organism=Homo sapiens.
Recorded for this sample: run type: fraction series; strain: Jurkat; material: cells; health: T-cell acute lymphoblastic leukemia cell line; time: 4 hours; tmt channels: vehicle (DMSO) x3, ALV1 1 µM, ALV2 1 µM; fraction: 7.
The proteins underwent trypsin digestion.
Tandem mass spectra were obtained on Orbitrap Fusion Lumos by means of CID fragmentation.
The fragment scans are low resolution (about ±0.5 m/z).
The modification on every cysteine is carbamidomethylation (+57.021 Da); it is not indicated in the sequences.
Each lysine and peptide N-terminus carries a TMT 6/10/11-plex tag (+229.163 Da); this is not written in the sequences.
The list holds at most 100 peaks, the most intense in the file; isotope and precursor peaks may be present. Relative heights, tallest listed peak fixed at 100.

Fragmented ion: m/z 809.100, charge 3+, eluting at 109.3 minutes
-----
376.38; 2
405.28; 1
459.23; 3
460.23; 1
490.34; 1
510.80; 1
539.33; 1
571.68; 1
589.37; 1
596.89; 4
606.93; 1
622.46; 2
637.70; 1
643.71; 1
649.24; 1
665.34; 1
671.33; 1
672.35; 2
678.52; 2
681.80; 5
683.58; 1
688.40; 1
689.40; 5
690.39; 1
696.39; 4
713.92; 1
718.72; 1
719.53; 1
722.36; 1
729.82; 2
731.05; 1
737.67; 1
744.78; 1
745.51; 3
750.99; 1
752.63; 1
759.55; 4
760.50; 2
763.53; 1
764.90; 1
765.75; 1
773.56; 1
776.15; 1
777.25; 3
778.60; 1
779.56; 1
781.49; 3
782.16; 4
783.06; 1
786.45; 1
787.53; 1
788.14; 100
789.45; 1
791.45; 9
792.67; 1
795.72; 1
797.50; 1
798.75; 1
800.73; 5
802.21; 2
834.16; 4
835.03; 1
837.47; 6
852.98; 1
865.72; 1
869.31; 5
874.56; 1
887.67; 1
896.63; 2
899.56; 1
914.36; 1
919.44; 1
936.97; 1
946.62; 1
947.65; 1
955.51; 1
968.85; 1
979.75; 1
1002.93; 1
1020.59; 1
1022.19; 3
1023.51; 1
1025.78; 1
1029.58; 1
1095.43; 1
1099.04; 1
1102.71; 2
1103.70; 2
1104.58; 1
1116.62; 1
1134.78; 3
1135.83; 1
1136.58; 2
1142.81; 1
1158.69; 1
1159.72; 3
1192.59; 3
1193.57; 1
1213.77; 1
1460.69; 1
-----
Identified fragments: 689.40 is b5, 690.39 is b5 M+1, 759.55 is y5, 760.50 is y5 M+1, 834.16 is b13++
Peptide matches:
1) SSLGDM[+15.9949]FSPIRDDAVVNK (0.90)
Backbone bonds with an ion: 2 of 17
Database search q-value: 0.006
Protein: Protein NEDD1 (NEDD1, Q8NHV4)
Position in protein: 404-421
Species: Homo sapiens
Order not shown by the fragments: S1-D5, M6-D13, A14-K18